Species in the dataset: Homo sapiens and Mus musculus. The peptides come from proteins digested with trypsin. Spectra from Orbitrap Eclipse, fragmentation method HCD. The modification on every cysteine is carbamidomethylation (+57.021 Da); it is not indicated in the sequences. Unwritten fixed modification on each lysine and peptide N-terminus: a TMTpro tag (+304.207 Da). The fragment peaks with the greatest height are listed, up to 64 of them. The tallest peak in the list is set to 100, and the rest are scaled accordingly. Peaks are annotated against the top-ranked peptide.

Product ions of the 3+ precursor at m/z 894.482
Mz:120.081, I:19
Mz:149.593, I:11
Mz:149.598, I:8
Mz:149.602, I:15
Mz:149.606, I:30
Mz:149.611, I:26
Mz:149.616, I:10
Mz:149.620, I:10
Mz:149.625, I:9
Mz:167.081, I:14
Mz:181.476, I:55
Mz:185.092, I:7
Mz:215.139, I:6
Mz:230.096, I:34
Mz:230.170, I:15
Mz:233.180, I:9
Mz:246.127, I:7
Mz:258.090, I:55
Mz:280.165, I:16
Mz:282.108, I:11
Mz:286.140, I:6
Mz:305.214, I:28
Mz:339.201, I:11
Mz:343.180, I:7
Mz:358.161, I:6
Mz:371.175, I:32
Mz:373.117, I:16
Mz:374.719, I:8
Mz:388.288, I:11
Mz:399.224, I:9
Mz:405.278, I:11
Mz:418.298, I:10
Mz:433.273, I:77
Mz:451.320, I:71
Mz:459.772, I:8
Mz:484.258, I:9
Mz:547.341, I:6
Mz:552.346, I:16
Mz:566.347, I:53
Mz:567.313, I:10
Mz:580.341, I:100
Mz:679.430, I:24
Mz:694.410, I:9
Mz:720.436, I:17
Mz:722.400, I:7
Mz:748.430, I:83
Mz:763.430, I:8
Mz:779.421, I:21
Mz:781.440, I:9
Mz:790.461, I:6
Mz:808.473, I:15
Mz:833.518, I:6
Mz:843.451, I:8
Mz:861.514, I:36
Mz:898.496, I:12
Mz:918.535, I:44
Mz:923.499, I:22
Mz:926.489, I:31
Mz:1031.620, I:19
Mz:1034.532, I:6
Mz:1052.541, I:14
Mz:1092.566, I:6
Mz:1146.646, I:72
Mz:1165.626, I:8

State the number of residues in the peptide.
Residues: 18.

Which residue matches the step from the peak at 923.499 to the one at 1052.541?
Gap of 129.042 observed, consistent with residue mass 129.043 for glutamate (E).

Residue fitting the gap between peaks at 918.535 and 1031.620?
Delta = 113.085; match: leucine or isoleucine (L/I) (residue mass 113.084).

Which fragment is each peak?
451.320 (y1), 566.347 (y2), 679.430 (y3), 808.473 (y4), 923.499 (y5), 1052.541 (y6), 1165.626 (y7), 433.273 (b1), 580.341 (b2), 748.430 (b4), 861.514 (b5), 918.535 (b6), 1031.620 (b7), 1146.646 (b8), 790.461 (y4-H2O), 1034.532 (y6-H2O), 405.278 (a1), 552.346 (a2), 720.436 (a4), 833.518 (a5), 230.096 (PC-CO internal), 258.090 (PC internal), 286.140 (GLD internal), 339.201 (PALG internal), 358.161 (LED internal), 371.175 (PCL internal), 373.117 (DPC internal), 399.224 (LGLD internal), 484.258 (PCLL internal), 567.313 (PALGLD internal), 120.081 (immonium F), 305.214 (cleaved tag)

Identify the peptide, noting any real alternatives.
QFPALGLDPCLLEDELDK, 99%

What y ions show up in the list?
y1, y2, y3, y4, y5, y6 and y7.

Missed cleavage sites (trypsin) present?
No, none.